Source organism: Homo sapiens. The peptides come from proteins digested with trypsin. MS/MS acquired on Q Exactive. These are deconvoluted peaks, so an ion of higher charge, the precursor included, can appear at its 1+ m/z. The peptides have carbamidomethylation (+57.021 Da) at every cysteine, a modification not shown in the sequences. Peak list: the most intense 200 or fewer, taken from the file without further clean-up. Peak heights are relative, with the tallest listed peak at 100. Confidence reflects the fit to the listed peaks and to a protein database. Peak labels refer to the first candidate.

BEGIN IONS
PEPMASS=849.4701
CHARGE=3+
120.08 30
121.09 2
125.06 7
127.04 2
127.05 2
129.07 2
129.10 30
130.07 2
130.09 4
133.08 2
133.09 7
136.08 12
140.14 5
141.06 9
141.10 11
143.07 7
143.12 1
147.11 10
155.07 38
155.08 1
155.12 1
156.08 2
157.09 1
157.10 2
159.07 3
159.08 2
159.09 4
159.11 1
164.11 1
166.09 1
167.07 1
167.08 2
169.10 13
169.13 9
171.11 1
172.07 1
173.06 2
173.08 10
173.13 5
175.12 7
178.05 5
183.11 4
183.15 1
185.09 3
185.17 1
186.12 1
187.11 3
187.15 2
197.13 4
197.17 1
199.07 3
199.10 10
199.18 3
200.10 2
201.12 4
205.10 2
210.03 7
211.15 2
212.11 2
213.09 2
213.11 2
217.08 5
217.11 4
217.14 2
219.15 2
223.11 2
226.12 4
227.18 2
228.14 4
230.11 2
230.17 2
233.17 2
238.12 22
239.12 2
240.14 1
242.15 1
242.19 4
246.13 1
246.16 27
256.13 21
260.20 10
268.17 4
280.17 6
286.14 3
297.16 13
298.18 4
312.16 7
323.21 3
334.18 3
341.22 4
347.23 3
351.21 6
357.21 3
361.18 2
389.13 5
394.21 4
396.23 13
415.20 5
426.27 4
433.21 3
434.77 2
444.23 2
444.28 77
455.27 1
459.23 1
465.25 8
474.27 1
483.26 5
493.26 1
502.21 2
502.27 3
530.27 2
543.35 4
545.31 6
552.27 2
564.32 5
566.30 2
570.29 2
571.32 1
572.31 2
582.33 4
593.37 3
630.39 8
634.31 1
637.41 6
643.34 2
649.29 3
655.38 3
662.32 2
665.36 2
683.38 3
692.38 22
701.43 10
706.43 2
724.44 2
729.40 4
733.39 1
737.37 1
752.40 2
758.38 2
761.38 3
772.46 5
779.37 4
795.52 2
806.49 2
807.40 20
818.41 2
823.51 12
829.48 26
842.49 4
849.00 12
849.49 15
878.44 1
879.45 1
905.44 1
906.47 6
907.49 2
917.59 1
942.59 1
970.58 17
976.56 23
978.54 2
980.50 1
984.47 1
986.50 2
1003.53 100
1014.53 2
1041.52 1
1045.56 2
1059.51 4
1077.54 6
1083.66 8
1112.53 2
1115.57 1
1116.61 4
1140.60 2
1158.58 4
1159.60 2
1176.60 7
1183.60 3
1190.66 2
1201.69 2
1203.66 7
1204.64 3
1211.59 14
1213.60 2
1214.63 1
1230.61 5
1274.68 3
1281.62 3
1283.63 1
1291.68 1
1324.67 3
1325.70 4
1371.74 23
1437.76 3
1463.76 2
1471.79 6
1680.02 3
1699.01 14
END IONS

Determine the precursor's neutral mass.
The expression (m/z − 1.00728) × 3 evaluates to 2545.388 Da.

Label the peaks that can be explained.
y1 +K	147.11
y2 +L	260.20
y3 +S	347.23
y4 +P	444.28
y5 +V	543.35
y6 +S	630.39
y7 +A	701.43
y8 +A	772.46
y9 +G	829.48
y10 +F	976.56
y15	1463.76
b2 +KI	242.19
b7	637.41
b8 +S	724.44
b9 +V	823.51
b10 +F	970.58
b11 +L	1083.66
b15	1471.79
y1-18	129.10
y1-17	130.09
y4-18	426.27
y13-17	1274.68
b4-17(2+)	197.13
b8-18	706.43
b9-17	806.49
a9	795.52
a10	942.59
int(AGA)	200.10
int(AAS-18)	212.11
int(PAG)	226.12
int(GAV)	228.14
int(AAS)	230.11
int(LGD)	286.14
int(PAGA)	297.16
int(SVF)	334.18
int(AVSV)	357.21
int(GDTD)	389.13
int(PAGAV)	396.23
int(FLGD)	433.21
int(PAGAVS)	483.26
Imm-F	120.08
Imm-F iso1	121.09

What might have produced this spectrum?
KIPAGAVSVFLGDTDVFGAASVPSLK [near certain, 99%]

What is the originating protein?
WASH complex subunit 2C (WASHC2C, Q9Y4E1), residues 403 to 428.

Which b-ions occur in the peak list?
b2, b7, b8, b9, b10, b11 and b15.

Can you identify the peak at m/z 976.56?
The peak at m/z 976.56 comes from y10, that is, the last 10 residues (FGAASVPSLK), charge 1+.

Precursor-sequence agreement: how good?
Calculated m/z 849.4670 implies an error of +3.6 ppm.